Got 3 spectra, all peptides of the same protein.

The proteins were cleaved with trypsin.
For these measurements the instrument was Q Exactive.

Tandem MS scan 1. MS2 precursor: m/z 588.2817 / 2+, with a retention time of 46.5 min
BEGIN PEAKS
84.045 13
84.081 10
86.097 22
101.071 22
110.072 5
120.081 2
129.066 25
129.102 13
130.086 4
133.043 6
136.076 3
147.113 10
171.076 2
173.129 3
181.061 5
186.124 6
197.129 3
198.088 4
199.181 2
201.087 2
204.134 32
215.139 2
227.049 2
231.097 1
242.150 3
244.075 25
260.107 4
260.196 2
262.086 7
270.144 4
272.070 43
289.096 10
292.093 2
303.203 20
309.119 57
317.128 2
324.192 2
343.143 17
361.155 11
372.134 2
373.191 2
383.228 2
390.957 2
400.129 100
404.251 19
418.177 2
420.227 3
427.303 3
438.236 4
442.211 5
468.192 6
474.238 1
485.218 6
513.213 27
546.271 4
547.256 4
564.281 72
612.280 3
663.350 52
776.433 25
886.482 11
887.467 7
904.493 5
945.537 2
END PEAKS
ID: (-17.03)-QC(+57.02)QLVC(+57.02)TVGK, probability 99%
Matched peaks:
| m/z | ion |
|---|---|
| 84.05 | a1+ |
| 84.08 | immonium K-NH3 |
| 86.10 | immonium L/I |
| 101.07 | immonium Q |
| 129.10 | y1-H2O+ |
| 130.09 | y1-NH3+ |
| 133.04 | immonium C(cam) |
| 147.11 | y1+ |
| 186.12 | y2-H2O+ |
| 204.13 | y2+ |
| 242.15 | internal-QL |
| 244.08 | a2+ |
| 260.11 | internal-VC(+57.02) |
| 262.09 | internal-C(+57.02)T |
| 272.07 | b2+ |
| 289.10 | internal-C(+57.02)Q |
| 303.20 | y3+ |
| 343.14 | internal-VC(+57.02)T-H2O |
| 361.16 | internal-VC(+57.02)T |
| 372.13 | a3+ |
| 373.19 | internal-LVC(+57.02) |
| 400.13 | b3+ |
| 404.25 | y4+ |
| 418.18 | internal-C(+57.02)TVG |
| 474.24 | internal-LVC(+57.02)T |
| 485.22 | a4+ |
| 513.21 | b4+ |
| 546.27 | y5-H2O+ |
| 547.26 | y5-NH3+ |
| 564.28 | y5+ |
| 612.28 | b5+ |
| 663.35 | y6+ |
| 776.43 | y7+ |
| 886.48 | y8-H2O+ |
| 887.47 | y8-NH3+ |
| 904.49 | y8+ |

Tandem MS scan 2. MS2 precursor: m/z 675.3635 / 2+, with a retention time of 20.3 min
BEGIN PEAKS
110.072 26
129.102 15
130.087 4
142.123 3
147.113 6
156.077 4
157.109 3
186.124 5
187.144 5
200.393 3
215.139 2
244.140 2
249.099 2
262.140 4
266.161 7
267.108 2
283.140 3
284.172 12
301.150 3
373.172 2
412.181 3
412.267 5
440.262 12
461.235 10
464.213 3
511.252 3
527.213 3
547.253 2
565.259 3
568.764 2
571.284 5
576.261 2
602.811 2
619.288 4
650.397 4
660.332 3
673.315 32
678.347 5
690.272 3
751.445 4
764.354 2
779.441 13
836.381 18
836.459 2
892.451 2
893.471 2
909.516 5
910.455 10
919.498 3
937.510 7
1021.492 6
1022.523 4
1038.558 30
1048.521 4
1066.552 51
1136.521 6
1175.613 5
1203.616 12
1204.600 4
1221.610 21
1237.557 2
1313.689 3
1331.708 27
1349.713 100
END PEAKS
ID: RSPVPIEGTEHK, probability 99%
Matched peaks:
| m/z | ion |
|---|---|
| 110.07 | immonium H |
| 129.10 | y1-H2O+ |
| 130.09 | y1-NH3+ |
| 147.11 | y1+ |
| 244.14 | b2+ |
| 266.16 | y2-H2O+ |
| 284.17 | y2+ |
| 412.27 | a4+ |
| 440.26 | b4+ |
| 571.28 | y5+ |
| 650.40 | b6+ |
| 751.45 | a7+ |
| 779.44 | b7+ |
| 836.46 | b8+ |
| 892.45 | y8-H2O+ |
| 909.52 | a9+ |
| 910.46 | y8+ |
| 919.50 | b9-H2O+ |
| 937.51 | b9+ |
| 1038.56 | a10+ |
| 1066.55 | b10+ |
| 1175.61 | y11-H2O+ |
| 1203.62 | b11+ |
| 1349.71 | prec+ |

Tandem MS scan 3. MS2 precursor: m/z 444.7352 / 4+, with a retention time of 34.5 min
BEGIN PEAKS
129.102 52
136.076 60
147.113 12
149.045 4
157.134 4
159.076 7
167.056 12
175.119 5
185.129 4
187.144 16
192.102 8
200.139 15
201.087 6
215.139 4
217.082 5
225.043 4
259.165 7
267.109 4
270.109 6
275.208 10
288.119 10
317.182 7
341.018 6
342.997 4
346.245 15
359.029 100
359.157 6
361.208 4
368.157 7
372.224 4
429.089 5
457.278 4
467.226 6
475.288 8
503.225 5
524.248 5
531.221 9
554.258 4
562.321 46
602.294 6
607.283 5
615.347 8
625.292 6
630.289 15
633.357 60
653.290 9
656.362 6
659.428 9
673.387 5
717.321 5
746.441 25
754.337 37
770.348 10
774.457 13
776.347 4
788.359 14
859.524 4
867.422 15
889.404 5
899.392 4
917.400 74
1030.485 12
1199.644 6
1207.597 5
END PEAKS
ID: YTEHVSAEILASEAKK, probability 99%
Matched peaks:
| m/z | ion |
|---|---|
| 129.10 | y1-H2O+ |
| 136.08 | immonium Y |
| 147.11 | y1+ |
| 157.13 | internal-LA-CO |
| 159.08 | internal-SA |
| 185.13 | internal-LA |
| 200.14 | internal-AK |
| 201.09 | internal-AE |
| 217.08 | internal-SE |
| 267.11 | internal-EH |
| 270.11 | internal-SAE-H2O |
| 275.21 | y2+ |
| 288.12 | internal-SAE |
| 317.18 | y6++ |
| 346.25 | y3+ |
| 359.16 | internal-ASEA |
| 368.16 | internal-TEH |
| 457.28 | y4-H2O+ |
| 467.23 | internal-TEHV |
| 475.29 | y4+ |
| 503.23 | a4+ |
| 531.22 | b4+ |
| 562.32 | y5+ |
| 602.29 | a5+ |
| 615.35 | y6-H2O+ |
| 630.29 | b5+ |
| 633.36 | y6+ |
| 717.32 | b6+ |
| 746.44 | y7+ |
| 770.35 | b7-H2O+ |
| 788.36 | b7+ |
| 859.52 | y8+ |
| 889.40 | a8+ |
| 899.39 | b8-H2O+ |
| 917.40 | b8+ |
| 1030.49 | b9+ |

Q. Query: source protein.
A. NADPH-dependent glutamate synthase (sudA, A0A0B7GTF1, Treponema phagedenis).

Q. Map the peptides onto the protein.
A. YTEHVSAEILASEAKK (5-20), QCQLVCTVGK (130-139), RSPVPIEGTEHK (409-420).

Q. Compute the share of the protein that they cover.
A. The covered part amounts to 38 of 500 residues (8%).